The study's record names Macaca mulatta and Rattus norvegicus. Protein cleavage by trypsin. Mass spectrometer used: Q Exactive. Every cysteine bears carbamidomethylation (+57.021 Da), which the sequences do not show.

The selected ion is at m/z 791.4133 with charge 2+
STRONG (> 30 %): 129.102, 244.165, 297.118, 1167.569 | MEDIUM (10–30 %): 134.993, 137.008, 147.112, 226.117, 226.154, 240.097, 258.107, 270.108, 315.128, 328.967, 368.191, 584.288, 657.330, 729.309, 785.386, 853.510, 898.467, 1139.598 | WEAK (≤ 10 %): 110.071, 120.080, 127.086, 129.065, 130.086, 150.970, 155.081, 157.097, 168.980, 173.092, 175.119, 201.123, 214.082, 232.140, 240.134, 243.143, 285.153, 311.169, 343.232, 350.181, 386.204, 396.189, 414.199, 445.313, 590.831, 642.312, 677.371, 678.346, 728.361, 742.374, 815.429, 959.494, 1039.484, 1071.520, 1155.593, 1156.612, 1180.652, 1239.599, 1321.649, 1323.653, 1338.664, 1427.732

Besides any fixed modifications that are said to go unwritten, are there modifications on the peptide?
Nope.

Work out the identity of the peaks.
| m/z | ion |
|---|---|
| 244.165 | y2 |
| 129.102 | y1-H2O |
| 297.118 | b3-H2O |
| 315.128 | b3 |
| 729.309 | b7 |
| 1139.598 | y11 |
| 147.112 | y1 |
| 853.510 | y8 |
| 226.154 | y2-H2O |
| 1338.664 | b13 |
| 130.086 | y1-NH3 |
| 1239.599 | b12 |
| 1321.649 | b13-NH3 |
| 1039.484 | b10 |
| 173.092 | a2 |
| 343.232 | y3 |
| 311.169 | internal PNV |

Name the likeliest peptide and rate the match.
1. AENKGNDPNVSLVPK - 0.99

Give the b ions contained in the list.
b3, b7, b10, b12 and b13.

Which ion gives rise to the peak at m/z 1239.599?
The annotation at m/z 1239.599 is b12, which stands for the first 12 residues (AENKGNDPNVSL), charge 1+.

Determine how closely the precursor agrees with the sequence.
theoretical_mz=791.4152; error=-2.4 ppm.